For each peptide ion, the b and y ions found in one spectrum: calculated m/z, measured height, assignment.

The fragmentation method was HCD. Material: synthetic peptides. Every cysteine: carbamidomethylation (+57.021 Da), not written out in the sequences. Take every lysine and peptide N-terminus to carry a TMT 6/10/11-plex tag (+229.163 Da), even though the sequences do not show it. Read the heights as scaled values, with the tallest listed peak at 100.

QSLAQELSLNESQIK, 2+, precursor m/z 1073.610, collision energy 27
mz[358.2288]=49 <b1>
mz[376.2757]=100 <y1>
mz[445.2608]=25 <b2>
mz[489.3598]=33 <y2>
mz[558.3448]=43 <b3>
mz[617.4184]=15 <y3>
mz[629.3820]=44 <b4>
mz[704.4504]=35 <y4>
mz[757.4406]=31 <b5>
mz[833.4930]=12 <y5>
mz[886.4832]=44 <b6>
mz[947.5359]=29 <y6>
mz[999.5672]=37 <b7>
mz[1060.6200]=15 <y7>
mz[1086.5992]=16 <b8>
mz[1147.6520]=31 <y8>
mz[1199.6833]=11 <b9>
mz[1260.7361]=16 <y9>
mz[1313.7262]=5 <b10>
mz[1389.7787]=9 <y10>
mz[1442.7688]=9 <b11>
mz[1517.8373]=8 <y11>
mz[1529.8009]=3 <b12>
mz[1588.8744]=9 <y12>
mz[1657.8595]=3 <b13>
mz[1770.9435]=5 <b14>
mz[1788.9905]=2 <y14>

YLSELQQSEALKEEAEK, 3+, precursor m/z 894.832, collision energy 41
mz[376.2757]=78 <y1>
mz[393.2336]=97 <b1>
mz[505.3183]=26 <y2>
mz[506.3176]=52 <b2>
mz[576.3555]=37 <y3>
mz[593.3496]=34 <b3>
mz[596.3529]=9 <y6(2+)>
mz[652.8950]=7 <y7(2+)>
mz[688.4135]=18 <y8(2+)>
mz[705.3980]=27 <y4>
mz[722.3922]=100 <b4>
mz[752.9348]=3 <y9(2+)>
mz[796.4508]=7 <y10(2+)>
mz[834.4406]=39 <y5>
mz[835.4763]=53 <b5>
mz[860.4801]=6 <y11(2+)>
mz[924.5094]=7 <y12(2+)>
mz[925.0272]=7 <b12(2+)>
mz[963.5349]=34 <b6>
mz[1045.5728]=6 <y14(2+)>
mz[1054.0698]=5 <b14(2+)>
mz[1089.5884]=3 <b15(2+)>
mz[1091.5934]=14 <b7>
mz[1145.6307]=4 <y16(2+)>
mz[1178.6255]=7 <b8>
mz[1191.6985]=13 <y6>
mz[1304.7826]=7 <y7>
mz[1307.6681]=11 <b9>
mz[1375.8197]=4 <y8>
mz[1378.7052]=11 <b10>
mz[1491.7892]=6 <b11>

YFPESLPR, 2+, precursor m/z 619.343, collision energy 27
mz[175.1190]=28 <y1>
mz[272.1717]=28 <y2>
mz[349.6952]=2 <y6(2+)>
mz[385.2558]=6 <y3>
mz[393.2336]=67 <b1>
mz[423.2294]=1 <y7(2+)>
mz[472.2878]=100 <y4>
mz[540.3019]=52 <b2>
mz[601.3304]=3 <y5>
mz[637.3547]=1 <b3>
mz[698.3832]=29 <y6>
mz[766.3973]=37 <b4>
mz[845.4516]=22 <y7>
mz[853.4293]=14 <b5>
mz[966.5134]=24 <b6>
mz[1063.5662]=3 <b7>

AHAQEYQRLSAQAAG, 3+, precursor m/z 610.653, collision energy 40
mz[147.0764]=54 <y2>
mz[218.1135]=7 <y3>
mz[219.6367]=40 <b2(2+)>
mz[255.1553]=11 <b3(2+)>
mz[301.2073]=58 <b1>
mz[319.1846]=54 <b4(2+)>
mz[383.7059]=38 <b5(2+)>
mz[438.2662]=92 <b2>
mz[451.2462]=6 <y9(2+)>
mz[465.2375]=8 <b6(2+)>
mz[509.3033]=58 <b3>
mz[529.2668]=11 <b7(2+)>
mz[607.3174]=26 <b8(2+)>
mz[637.3619]=16 <b4>
mz[663.8594]=14 <b9(2+)>
mz[707.3754]=86 <b10(2+)>
mz[742.8940]=84 <b11(2+)>
mz[766.4045]=17 <b5>
mz[806.9233]=100 <b12(2+)>
mz[842.4418]=4 <b13(2+)>
mz[901.4850]=6 <y9>
mz[929.4678]=6 <b6>
mz[1057.5264]=6 <b7>
mz[1064.5483]=5 <y10>
mz[1193.5909]=4 <y11>

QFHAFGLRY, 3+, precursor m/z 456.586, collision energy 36
mz[120.0811]=21 <immonium F>
mz[182.0812]=1 <y1>
mz[321.6817]=28 <b3(2+)>
mz[338.1823]=2 <y2>
mz[357.2003]=6 <b4(2+)>
mz[358.2288]=81 <b1>
mz[430.7345]=1 <b5(2+)>
mz[432.2298]=2 <y7(2+)>
mz[451.2664]=2 <y3>
mz[459.2452]=3 <b6(2+)>
mz[505.2972]=100 <b2>
mz[508.2878]=27 <y4>
mz[642.3561]=8 <b3>
mz[655.3562]=43 <y5>
mz[713.3932]=2 <b4>
mz[726.3933]=44 <y6>
mz[863.4523]=3 <y7>
mz[1010.5207]=1 <y8>

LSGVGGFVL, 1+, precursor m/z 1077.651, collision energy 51
mz[231.1703]=18 <y2>
mz[343.2543]=88 <b1>
mz[430.2863]=79 <b2>
mz[487.3078]=100 <b3>
mz[586.3762]=22 <b4>
mz[643.3976]=31 <b5>
mz[700.4191]=23 <b6>
mz[847.4875]=4 <b7>

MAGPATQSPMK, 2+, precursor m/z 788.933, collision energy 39
mz[361.2107]=71 <b1>
mz[376.2757]=54 <y1>
mz[432.2478]=56 <b2>
mz[489.2693]=50 <b3>
mz[604.3690]=100 <y3>
mz[657.3591]=38 <b5>
mz[691.4010]=46 <y4>
mz[758.4068]=30 <b6>
mz[886.4654]=31 <b7>
mz[920.5073]=20 <y6>
mz[973.4974]=45 <b8>
mz[1088.5972]=21 <y8>
mz[1145.6187]=22 <y9>

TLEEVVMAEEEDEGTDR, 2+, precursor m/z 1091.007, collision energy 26
mz[175.1190]=100 <y1>
mz[290.1459]=4 <y2>
mz[331.2179]=58 <b1>
mz[391.1936]=2 <y3>
mz[444.3019]=30 <b2>
mz[448.2150]=41 <y4>
mz[573.3445]=46 <b3>
mz[577.2576]=94 <y5>
mz[692.2845]=22 <y6>
mz[702.3871]=74 <b4>
mz[801.4556]=81 <b5>
mz[821.3271]=18 <y7>
mz[900.5240]=77 <b6>
mz[950.3698]=24 <y8>
mz[1031.5645]=43 <b7>
mz[1079.4124]=18 <y9>
mz[1102.6016]=28 <b8>
mz[1150.4495]=35 <y10>
mz[1231.6442]=22 <b9>
mz[1281.4900]=51 <y11>
mz[1360.6868]=16 <b10>
mz[1380.5583]=47 <y12>
mz[1479.6268]=30 <y13>
mz[1489.7294]=9 <b11>
mz[1604.7562]=27 <b12>
mz[1608.6693]=20 <y14>
mz[1733.7988]=9 <b13>
mz[1737.7119]=17 <y15>

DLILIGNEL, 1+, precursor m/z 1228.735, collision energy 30
mz[345.1971]=13 <b1>
mz[458.2812]=24 <b2>
mz[545.2930]=2 <y5>
mz[571.3653]=68 <b3>
mz[658.3770]=3 <y6>
mz[684.4493]=100 <b4>
mz[797.5334]=97 <b5>
mz[854.5549]=22 <b6>
mz[968.5978]=18 <b7>
mz[1097.6404]=31 <b8>

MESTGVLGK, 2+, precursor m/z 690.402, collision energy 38
mz[361.2107]=72 <b1>
mz[376.2757]=41 <y1>
mz[433.2972]=100 <y2>
mz[490.2533]=79 <b2>
mz[546.3813]=82 <y3>
mz[577.2853]=38 <b3>
mz[645.4497]=16 <y4>
mz[678.3330]=30 <b4>
mz[702.4711]=40 <y5>
mz[735.3544]=80 <b5>
mz[803.5188]=23 <y6>
mz[834.4229]=75 <b6>
mz[890.5508]=30 <y7>
mz[947.5070]=29 <b7>
mz[1004.5284]=9 <b8>
mz[1019.5934]=22 <y8>